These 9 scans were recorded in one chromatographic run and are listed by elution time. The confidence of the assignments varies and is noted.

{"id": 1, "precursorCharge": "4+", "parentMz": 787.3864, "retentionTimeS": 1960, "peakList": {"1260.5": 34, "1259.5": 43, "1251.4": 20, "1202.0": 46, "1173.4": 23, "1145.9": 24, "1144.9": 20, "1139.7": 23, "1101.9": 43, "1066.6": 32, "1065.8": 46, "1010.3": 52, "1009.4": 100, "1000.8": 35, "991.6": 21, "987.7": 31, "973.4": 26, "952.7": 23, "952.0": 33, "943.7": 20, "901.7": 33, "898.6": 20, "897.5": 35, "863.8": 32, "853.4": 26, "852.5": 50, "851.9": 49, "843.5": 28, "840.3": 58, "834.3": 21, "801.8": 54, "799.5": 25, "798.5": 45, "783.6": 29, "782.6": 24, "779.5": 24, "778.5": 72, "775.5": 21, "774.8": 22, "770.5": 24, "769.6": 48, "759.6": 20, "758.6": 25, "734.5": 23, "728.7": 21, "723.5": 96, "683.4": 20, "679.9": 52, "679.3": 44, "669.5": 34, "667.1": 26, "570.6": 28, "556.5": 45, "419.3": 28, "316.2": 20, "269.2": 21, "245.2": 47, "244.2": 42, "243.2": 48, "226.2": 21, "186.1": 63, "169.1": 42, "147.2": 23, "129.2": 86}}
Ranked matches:
1. GQGADEADGGSAINTVHQNAINKVEIHTGNK at M+1, 95%
Explained intensity: 47% | Bonds covered: 19 of 30 | Organism: Exaiptasia diaphana
Fragment matches:
y(18)^2 1009.4
y(1)-H2O 129.2
b(2) 186.1
y(23)^3 801.8
y(15)^2 851.9
b(3) or y(2)-H2O 243.2
y(23)^2 1202.0
y(19)^2 1065.8
y(7) 798.5
y(5) 556.5
y(24)^2 1259.5
y(8) 897.5
y(6) 669.5
y(16)^2 901.7
y(17)^2 952.0
y(25)^3 863.8
y(29)^3 987.7
y(14)^2 or b(24)^3 783.6
y(10)^2 570.6
y(4) 419.3
y(7) 13C 799.5
y(1) 147.2
y(22)^2 1173.4
y(10) 1139.7
y(20)^3 734.5
b(3)-NH3 226.2
y(21)^2 1144.9
y(8) 13C 898.6

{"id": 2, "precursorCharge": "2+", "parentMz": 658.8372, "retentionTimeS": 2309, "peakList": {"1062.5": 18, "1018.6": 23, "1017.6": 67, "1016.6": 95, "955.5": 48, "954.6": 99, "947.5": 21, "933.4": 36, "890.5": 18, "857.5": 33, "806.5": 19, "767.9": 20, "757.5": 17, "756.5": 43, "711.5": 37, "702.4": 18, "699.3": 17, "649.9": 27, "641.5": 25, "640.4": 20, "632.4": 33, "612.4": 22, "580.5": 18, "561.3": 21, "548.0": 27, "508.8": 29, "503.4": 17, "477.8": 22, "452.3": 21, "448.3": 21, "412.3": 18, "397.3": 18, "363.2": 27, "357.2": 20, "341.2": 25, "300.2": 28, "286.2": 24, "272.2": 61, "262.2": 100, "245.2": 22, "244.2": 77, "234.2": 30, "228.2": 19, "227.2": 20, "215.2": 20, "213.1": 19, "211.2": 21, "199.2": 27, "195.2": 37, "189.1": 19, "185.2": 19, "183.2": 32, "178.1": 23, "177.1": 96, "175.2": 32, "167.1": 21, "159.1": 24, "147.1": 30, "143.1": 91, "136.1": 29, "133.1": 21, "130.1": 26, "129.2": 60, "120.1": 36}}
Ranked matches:
1. [+57.0215]-FGTPTGPVC[+57.0215]VPK, 70%
2. another sequence or form, 30%
Fragment matches:
b(2) 262.2
y(9) 954.6
a(1) 177.1
y(2) 244.2
y(1)-H2O 129.2
y(9) 13C 955.5
y(7) 756.5
imm F 120.1
y(8) 857.5
y(1) 147.1
a(2) 234.2
b(3) 363.2
prec-H2O^2 649.9
y(9)^2 477.8
b(5) 561.3
y(2)-NH3 227.2
y(7) 13C 757.5
y(4) 503.4
y(6) 699.3

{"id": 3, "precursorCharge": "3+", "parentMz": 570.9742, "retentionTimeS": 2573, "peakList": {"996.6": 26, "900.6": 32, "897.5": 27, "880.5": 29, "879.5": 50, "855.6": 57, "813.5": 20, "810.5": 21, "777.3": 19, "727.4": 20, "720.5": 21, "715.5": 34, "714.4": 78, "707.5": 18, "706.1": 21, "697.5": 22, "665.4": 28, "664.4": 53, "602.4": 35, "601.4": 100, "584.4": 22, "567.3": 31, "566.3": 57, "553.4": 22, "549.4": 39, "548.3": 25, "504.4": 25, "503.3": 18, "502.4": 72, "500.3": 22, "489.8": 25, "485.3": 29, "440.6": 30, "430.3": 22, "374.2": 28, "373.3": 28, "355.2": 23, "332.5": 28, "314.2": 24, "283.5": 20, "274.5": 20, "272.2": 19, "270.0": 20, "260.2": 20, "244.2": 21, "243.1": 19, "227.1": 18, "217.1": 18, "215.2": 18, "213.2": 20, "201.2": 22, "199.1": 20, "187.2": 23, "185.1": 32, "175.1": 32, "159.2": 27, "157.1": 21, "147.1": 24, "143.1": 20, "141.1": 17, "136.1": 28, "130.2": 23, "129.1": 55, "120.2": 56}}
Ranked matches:
1. HVQNSPFSVLVQAQR at M+1, 99%
Explained intensity: 46% | Bonds covered: 9 of 14 | Organism: Exaiptasia diaphana
Fragment matches:
y(5) 601.4
y(6) 714.4
y(4) 502.4
b(5) 566.3
imm F 120.2
b(8)-H2O 879.5
y(5) 13C 602.4
y(6) 13C 715.5
y(8) 900.6
y(1) 175.1
b(8)-H2O 13C 880.5
y(4)-NH3 485.3
y(3) 374.2
b(6)^2 332.5
b(8) 897.5
b(9) 996.6
b(9)-H2O^2 489.8
b(5)-H2O 548.3
y(5)-NH3 584.4
y(6)-NH3 697.5
b(7) 810.5
y(7) 813.5
y(4) 13C 503.3

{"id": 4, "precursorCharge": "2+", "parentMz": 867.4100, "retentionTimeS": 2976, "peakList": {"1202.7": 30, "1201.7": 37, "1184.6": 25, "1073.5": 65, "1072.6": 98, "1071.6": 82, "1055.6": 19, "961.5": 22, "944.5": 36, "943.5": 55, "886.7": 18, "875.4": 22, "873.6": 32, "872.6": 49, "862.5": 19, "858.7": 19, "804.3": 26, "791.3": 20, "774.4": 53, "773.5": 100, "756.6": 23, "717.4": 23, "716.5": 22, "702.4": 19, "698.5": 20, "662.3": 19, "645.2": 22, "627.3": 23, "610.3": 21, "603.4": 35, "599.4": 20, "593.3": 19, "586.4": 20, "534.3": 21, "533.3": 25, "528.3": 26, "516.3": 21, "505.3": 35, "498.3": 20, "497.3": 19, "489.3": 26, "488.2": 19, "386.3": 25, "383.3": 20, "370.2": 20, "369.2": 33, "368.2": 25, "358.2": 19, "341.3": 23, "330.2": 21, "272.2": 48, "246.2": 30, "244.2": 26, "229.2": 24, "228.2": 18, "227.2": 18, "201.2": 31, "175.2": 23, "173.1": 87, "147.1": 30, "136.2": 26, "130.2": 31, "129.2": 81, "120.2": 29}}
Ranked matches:
1. C[+39.9949]KNFEEAVGLNNEVK, 75%
2. another sequence or form, 25%
Fragment matches:
y(7) 773.5
y(10) 1072.6
y(1)-H2O 129.2
y(10) 13C 1073.5
y(9) 943.5
y(7) 13C 774.4
y(8) 872.6
b(2) 272.2
y(11) 1201.7
y(9) 13C 944.5
a(4) 505.3
y(5) 603.4
b(3)-NH3 369.2
y(8) 13C 873.6
y(1) 147.1
y(2) 246.2
y(11) 13C 1202.7
imm F 120.2
a(2) 244.2
y(4) 489.3
y(11)-NH3 1184.6
b(3) 386.3
b(4) 533.3
b(3)-H2O 368.2
y(2)-NH3 229.2
b(5)-NH3 645.2
y(6) 716.5
b(8) 961.5
b(4)-NH3 516.3
y(5)-NH3 586.4
b(6) 791.3
y(10)-NH3 1055.6
prec-H2O^2 858.7
b(5) 662.3
b(7) 862.5
a(3) 358.2
y(2)-H2O 228.2

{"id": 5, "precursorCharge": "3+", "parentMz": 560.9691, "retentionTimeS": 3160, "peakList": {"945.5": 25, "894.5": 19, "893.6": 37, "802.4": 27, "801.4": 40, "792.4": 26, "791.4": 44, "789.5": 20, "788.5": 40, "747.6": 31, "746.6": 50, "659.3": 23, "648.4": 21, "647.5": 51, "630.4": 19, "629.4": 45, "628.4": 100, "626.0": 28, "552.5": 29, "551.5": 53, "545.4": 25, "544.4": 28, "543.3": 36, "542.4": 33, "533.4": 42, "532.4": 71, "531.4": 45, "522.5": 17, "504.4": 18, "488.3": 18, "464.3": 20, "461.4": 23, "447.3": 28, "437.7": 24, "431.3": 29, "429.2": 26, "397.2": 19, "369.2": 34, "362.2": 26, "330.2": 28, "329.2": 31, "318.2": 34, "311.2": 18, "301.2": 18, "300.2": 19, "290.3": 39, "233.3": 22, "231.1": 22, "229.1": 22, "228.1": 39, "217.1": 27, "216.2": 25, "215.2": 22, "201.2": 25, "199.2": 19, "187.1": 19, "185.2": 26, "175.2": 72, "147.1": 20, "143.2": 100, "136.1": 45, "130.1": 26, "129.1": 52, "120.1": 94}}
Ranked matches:
1. [+57.0215]-IFINNEFVDAVSKK, 70%
2. another sequence or form, 30%
Fragment matches:
a(1) 143.2
imm F 120.1
y(5) 532.4
y(1)-H2O 129.1
y(6) 647.5
y(7) 746.6
b(6) 788.5
a(2) 290.3
y(8) 893.6
b(2) 318.2
y(7) 13C 747.6
b(3) 431.3
y(8)^2 447.3
y(11)^2 626.0
y(3) 362.2
y(4) 461.4
b(5) 659.3
y(6) 13C 648.4
b(6) 13C 789.5
y(1) 147.1
y(8) 13C 894.5
b(2)-H2O 300.2

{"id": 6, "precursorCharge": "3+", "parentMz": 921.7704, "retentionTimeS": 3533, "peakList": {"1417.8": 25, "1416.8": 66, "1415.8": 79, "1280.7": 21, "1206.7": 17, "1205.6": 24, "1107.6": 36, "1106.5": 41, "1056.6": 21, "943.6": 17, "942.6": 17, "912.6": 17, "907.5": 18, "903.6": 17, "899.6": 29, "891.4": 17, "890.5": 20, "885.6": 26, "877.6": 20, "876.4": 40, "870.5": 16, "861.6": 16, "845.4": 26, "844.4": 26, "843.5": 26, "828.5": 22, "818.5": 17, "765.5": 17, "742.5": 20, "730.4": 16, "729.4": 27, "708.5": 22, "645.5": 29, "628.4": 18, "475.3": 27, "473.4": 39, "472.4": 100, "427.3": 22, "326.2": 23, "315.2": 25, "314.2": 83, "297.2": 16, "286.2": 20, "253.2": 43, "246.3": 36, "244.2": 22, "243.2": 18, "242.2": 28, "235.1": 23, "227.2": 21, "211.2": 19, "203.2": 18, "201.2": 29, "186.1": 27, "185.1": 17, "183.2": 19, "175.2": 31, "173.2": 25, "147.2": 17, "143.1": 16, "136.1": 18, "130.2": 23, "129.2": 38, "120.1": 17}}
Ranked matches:
1. SLVDNSNDLLNSC[+57.0215]DSANVTNGVPEVK at M+2, 90%
Explained intensity: 27% | Bonds covered: 9 of 25
Fragment matches:
y(4) 472.4
y(4) 13C 473.4
y(1)-H2O 129.2
y(2) 246.3
b(2) 201.2
b(16)-H2O^2 844.4
y(8) 843.5
a(2) 173.2
b(8)-NH3 828.5
y(10) 1056.6
y(7) 742.5
b(2)-H2O 183.2
y(6) 628.4
y(1) 147.2
y(9) 942.6
b(14)-H2O^2 765.5

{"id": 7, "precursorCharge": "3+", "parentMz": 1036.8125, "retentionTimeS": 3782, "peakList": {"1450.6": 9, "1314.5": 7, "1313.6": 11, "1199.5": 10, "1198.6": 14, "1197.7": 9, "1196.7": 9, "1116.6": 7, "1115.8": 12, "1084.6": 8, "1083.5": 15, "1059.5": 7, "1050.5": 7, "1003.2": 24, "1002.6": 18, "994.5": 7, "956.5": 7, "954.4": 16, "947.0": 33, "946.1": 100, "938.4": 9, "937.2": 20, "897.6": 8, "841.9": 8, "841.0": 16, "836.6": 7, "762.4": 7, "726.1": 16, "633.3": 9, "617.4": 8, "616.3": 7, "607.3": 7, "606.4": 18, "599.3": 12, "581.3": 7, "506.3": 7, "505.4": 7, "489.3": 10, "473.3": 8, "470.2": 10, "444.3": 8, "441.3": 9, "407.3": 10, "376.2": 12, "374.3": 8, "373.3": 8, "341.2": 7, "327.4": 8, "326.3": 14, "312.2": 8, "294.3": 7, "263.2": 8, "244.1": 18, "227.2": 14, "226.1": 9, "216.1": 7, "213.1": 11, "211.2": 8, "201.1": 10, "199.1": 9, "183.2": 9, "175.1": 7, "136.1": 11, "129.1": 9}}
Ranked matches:
1. GDAENEYVLIIPITEHDDEGTYQC[+57.0215]VAR at M+1, 98%
Explained intensity: 49% | Bonds covered: 15 of 26 | Organism: Exaiptasia diaphana
Fragment matches:
y(16)^2 946.1
y(17)^2 1002.6
b(3) 244.1
y(14)^2 841.0
y(12)^2 726.1
y(8) 954.4
y(9) 1083.5
y(10) 1198.6
y(19)^2 1115.8
b(6)-NH3 599.3
y(11) 1313.6
imm Y 136.1
b(5)-NH3 470.2
y(10) 13C 1199.5
b(3)-H2O 226.1
y(5) 633.3
y(12) 1450.6
y(7) or y(15)^2 897.6
y(9) 13C 1084.6
b(4) 373.3
y(4) 505.4
b(6) 616.3
y(11) 13C 1314.5
a(3) 216.1
b(7)-NH3 762.4
y(1) 175.1

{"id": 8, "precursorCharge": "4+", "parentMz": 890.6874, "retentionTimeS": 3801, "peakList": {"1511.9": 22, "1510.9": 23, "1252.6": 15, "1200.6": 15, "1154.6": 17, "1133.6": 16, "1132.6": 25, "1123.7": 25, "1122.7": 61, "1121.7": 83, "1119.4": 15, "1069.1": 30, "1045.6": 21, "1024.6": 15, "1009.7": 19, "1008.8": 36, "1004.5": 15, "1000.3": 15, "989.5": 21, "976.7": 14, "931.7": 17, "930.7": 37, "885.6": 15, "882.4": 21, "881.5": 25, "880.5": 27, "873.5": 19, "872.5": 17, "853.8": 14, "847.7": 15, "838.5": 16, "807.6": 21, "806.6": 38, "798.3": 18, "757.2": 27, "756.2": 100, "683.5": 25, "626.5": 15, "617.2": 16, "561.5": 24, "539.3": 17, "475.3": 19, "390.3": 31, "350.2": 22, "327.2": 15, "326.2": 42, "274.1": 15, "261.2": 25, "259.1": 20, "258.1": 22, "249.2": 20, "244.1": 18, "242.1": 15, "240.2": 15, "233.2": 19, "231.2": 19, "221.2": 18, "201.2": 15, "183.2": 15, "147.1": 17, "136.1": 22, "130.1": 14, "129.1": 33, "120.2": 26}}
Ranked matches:
1. EEPLDVNMNEDGSLGVTFTPYEPGEHLISIKK at M+1, 85%
2. another sequence or form, 15%
Explained intensity: 44% | Bonds covered: 10 of 31 | Organism: Exaiptasia diaphana
Fragment matches:
y(13)^2 756.2
y(10) 1121.7
y(10) 13C 1122.7
y(14)^2 806.6
y(16)^2 930.7
y(18)^2 1008.8
y(1)-H2O 129.1
imm F 120.2
b(6) 683.5
y(10)^2 561.5
y(13) 1510.9
imm Y 136.1
y(13) 13C 1511.9
y(2)-NH3 258.1
a(2) 231.2
y(4) 475.3
y(1) 147.1
b(10)-NH3 1154.6
y(7) 838.5
y(9) 1024.6

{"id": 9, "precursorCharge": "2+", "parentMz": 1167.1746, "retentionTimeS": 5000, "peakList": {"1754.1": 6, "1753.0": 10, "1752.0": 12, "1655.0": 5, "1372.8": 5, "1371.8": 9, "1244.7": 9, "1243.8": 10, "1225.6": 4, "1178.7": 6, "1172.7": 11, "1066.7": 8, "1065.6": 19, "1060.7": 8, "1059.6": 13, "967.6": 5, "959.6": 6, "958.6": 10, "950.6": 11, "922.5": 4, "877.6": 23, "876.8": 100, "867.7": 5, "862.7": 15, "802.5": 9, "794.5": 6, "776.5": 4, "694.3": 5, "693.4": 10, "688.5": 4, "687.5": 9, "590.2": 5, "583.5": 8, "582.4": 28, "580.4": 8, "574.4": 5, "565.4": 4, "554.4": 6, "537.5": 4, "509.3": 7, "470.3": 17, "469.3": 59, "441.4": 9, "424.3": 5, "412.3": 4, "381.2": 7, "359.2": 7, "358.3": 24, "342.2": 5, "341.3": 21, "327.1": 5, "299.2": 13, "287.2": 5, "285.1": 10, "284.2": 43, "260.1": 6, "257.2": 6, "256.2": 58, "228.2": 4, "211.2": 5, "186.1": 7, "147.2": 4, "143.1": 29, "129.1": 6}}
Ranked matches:
1. [+57.0215]-LLGQLPPSVQALTGVDLSQVLK, 75%
2. another sequence or form, 25%
Fragment matches:
y(17)^2 876.8
b(4) 469.3
a(2) 256.2
b(2) 284.2
a(1) 143.1
b(5) 582.4
b(3) 341.3
b(4) 13C 470.3
y(10) 1059.6
y(17) 1752.0
y(11) 1172.7
y(17) 13C 1753.0
y(9) 958.6
y(12) 1243.8
y(6) 687.5
y(12) 13C 1244.7
y(7) 802.5
a(4) 441.4
y(13) 1371.8
y(10) 13C 1060.7
b(5) 13C 583.5
y(9) 13C 959.6
a(5) 554.4
y(1)-H2O 129.1
y(2) 260.1
y(17)-H2O^2 867.7
y(16) 1655.0
y(5) 574.4
y(13) 13C 1372.8
b(7) 776.5
y(6) 13C 688.5
y(1) 147.2
b(5)-NH3 565.4
y(12)-H2O 1225.6

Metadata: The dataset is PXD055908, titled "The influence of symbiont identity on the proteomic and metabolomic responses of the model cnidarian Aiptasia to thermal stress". The biological material was derived from Exaiptasia diaphana. Conditions of this sample: material: host tissue fraction (symbionts removed). Digested with trypsin. Acquired on Orbitrap Fusion Lumos with HCD. Fragments were measured at unit resolution, so match them within 0.5 m/z.